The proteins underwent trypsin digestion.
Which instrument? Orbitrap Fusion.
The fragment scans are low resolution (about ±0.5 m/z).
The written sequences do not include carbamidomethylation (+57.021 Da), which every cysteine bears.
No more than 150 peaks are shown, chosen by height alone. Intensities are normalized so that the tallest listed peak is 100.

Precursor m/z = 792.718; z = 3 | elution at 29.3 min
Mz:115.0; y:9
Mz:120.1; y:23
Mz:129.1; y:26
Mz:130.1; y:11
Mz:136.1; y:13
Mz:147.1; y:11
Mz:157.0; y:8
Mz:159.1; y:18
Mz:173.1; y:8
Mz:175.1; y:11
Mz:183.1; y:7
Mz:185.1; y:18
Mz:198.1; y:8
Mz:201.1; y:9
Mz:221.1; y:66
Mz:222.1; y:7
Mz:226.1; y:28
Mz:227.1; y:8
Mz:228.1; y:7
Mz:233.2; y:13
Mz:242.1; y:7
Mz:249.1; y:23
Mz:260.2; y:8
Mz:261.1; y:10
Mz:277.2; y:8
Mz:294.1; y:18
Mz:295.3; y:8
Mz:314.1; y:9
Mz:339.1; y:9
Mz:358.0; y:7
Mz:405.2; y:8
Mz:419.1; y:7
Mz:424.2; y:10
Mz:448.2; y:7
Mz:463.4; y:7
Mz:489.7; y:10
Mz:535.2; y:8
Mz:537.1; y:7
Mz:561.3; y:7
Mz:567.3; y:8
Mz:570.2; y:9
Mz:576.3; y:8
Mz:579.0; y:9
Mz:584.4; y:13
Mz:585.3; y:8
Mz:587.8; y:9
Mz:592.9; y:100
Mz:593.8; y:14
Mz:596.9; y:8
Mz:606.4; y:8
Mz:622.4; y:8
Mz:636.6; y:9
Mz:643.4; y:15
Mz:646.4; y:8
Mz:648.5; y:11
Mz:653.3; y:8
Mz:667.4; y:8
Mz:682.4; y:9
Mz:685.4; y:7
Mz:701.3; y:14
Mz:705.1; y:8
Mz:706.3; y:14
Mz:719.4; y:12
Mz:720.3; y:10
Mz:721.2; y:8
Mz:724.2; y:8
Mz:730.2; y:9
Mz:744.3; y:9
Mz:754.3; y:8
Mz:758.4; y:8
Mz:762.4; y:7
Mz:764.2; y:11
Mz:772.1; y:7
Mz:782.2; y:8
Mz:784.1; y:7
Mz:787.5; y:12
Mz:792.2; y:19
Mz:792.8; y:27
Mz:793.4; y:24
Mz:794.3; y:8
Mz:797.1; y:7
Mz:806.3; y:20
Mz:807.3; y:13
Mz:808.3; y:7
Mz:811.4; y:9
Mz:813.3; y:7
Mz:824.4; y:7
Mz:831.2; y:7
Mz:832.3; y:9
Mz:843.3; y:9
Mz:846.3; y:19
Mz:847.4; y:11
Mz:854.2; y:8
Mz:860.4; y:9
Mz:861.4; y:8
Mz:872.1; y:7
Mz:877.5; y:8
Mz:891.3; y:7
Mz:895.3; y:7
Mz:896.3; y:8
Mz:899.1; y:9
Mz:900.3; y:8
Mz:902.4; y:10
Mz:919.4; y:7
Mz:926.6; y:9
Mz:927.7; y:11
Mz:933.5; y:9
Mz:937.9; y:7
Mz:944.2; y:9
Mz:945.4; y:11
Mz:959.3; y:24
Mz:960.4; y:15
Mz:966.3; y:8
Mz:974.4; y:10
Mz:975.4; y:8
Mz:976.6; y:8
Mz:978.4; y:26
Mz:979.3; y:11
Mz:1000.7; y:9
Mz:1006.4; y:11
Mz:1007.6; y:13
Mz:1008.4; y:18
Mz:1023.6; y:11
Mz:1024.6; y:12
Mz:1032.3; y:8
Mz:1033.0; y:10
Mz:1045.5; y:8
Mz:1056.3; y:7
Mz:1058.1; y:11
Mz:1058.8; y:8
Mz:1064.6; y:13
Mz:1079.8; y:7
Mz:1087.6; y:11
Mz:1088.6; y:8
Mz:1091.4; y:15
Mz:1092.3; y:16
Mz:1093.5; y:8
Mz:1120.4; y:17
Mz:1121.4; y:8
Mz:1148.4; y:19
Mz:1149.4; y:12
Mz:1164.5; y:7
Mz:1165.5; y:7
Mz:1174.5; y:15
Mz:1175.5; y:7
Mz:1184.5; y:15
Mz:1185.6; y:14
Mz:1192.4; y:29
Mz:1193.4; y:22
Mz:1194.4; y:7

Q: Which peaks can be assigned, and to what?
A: 147.1 y1 +K | 294.1 y2 +F | 570.2 y4 +FE | 846.3 y6 +EM[Oxidation] | 959.3 y7 +I | 1087.6 y8 +Q | 1184.5 y9 +P | 592.9 y9++ | 1064.6 y17++ | 249.1 b2 +TF | 978.4 b8 | 489.7 b8++ | 1091.4 b9 +L | 1192.4 b10 +T | 596.9 b10++ | 405.2 y3-H2O | 221.1 a2 | 643.4 y10++ or y15+++ | 120.1 imm(F) | 847.4 y6 13C | 979.3 b8 13C | 1088.6 y8 13C | 1185.6 y9 13C | 1193.4 b10 13C

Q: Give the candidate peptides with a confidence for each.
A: TFLSEREDLTPQIEM[Oxidation]FEFK
P(correct): 99%

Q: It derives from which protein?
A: Integrator complex subunit 1 (IntS1, Q9W1C5, Drosophila melanogaster), residues 495 to 513.

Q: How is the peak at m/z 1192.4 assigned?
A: m/z 1192.4 is labelled b10, which refers to the first 10 residues (TFLSEREDLT), charge 1+.

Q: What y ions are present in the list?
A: y1, y2, y4, y6, y7, y8, y9 and y17.

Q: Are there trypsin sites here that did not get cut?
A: Missed after R6; count 1.